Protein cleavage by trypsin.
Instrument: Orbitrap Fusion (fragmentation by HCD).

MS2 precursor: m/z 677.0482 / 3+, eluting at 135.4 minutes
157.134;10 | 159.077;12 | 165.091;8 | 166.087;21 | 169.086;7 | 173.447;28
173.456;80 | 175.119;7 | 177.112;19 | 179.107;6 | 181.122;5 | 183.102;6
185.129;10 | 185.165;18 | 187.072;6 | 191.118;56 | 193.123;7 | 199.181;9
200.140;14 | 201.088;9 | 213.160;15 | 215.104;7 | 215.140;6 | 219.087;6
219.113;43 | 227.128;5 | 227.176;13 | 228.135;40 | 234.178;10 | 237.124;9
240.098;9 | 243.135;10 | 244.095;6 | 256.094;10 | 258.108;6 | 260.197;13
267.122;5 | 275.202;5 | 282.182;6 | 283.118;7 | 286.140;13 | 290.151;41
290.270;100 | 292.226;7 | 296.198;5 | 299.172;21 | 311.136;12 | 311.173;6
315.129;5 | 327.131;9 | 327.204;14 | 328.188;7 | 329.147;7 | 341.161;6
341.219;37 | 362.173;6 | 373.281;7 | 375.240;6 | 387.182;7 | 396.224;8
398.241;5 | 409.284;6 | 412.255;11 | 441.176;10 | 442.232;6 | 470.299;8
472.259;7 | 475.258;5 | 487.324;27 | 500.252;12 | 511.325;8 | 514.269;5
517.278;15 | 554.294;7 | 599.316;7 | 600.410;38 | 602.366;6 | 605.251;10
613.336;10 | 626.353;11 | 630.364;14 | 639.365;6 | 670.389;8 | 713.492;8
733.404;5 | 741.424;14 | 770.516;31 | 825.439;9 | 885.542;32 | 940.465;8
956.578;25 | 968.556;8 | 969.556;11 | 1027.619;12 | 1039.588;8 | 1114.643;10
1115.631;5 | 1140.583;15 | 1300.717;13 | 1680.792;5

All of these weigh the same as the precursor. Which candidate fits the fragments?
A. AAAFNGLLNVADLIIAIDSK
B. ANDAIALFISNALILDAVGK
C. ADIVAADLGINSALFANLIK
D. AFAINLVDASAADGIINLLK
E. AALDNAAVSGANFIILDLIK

It's D: AFAINLVDASAADGIINLLK.

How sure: 0.99
Explained peaks: {"a2": 191.118, "b2": 219.113, "internal ADG": 244.095, "internal AAD": 258.108, "y2": 260.197, "internal VDA": 286.140, "b3": 290.151, "internal AIN": 299.172, "internal AADG": 315.129, "internal NLV": 327.204, "internal LVD": 328.188, "internal INL": 341.219, "y3": 373.281, "internal GIIN": 398.241, "internal AINL": 412.255, "internal NLVD": 442.232, "y4-NH3": 470.299, "y4": 487.324, "b5-NH3": 500.252, "b5": 517.278, "y5": 600.410, "a6": 602.366, "b6-NH3": 613.336, "b6": 630.364, "y6": 713.492, "y7": 770.516, "y8": 885.542, "y9": 956.578, "y10": 1027.619, "y11": 1114.643, "y13": 1300.717}